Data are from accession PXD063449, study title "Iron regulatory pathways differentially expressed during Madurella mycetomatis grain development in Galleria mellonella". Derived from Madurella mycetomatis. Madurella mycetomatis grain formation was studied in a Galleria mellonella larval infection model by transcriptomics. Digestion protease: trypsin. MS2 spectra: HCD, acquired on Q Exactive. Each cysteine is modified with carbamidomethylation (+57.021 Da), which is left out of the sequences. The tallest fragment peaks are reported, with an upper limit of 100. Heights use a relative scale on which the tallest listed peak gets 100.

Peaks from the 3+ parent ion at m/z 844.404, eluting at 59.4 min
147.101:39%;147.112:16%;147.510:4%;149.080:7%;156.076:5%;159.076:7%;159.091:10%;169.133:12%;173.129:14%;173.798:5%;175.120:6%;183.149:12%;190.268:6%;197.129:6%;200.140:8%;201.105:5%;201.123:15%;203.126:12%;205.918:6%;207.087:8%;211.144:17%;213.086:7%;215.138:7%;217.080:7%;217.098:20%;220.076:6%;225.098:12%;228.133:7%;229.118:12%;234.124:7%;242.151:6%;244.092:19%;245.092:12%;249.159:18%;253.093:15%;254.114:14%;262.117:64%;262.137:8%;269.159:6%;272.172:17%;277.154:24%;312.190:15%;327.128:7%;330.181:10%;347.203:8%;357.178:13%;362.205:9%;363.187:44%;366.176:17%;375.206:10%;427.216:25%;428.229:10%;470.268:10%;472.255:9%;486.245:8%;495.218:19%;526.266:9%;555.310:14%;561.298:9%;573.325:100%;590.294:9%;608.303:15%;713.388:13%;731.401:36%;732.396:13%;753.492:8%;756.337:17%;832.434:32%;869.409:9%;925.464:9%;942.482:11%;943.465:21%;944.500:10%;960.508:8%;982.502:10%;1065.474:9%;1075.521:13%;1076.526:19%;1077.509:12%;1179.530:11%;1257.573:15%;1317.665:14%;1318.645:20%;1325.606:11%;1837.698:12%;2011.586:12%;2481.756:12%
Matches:
- FNLEN(+0.98)HLLGGCSIDQTGTPLTDK (95%)
PTMs: deamidation on N5 | Formula: C108H171N29O39S | Calculated monoisotopic mass: 2530.2010 Da | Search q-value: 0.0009 | Protein match: 3-isopropylmalate dehydrogenase (MMYC01_207735, A0A175VWJ3) | Location: 39-61 | Order not fixed by the main ion series: F1-N2, E4-H6, G9-I13, G17-T18, P19-L20
Peak assignments:
y(1)+ 147.112
y(2)+ 262.137
y(3)+ 363.187
y(5)+ 573.325
y(7)+ 731.401
y(8)+ 832.434
y(9)+ 960.508
y(10)+ 1075.521
b(2)+ 262.117
b(3)+ 375.206
b(6)+ 756.337
b(7)+ 869.409
b(8)+ 982.502
y(5)-H2O+ 555.310
y(7)-H2O+ 713.388
y(9)-H2O+ 942.482
y(9)-NH3+ 943.465
b(2)-NH3+ 245.092
b(12)-H2O+ 1325.606
a(2)+ 234.124
a(3)+ 347.203
internal-LGG 228.133
internal-TPL 312.190
internal-NLE 357.178
internal-N(+0.98)HL 366.176
internal-PLTD 427.216
internal-LEN(+0.98)H 495.218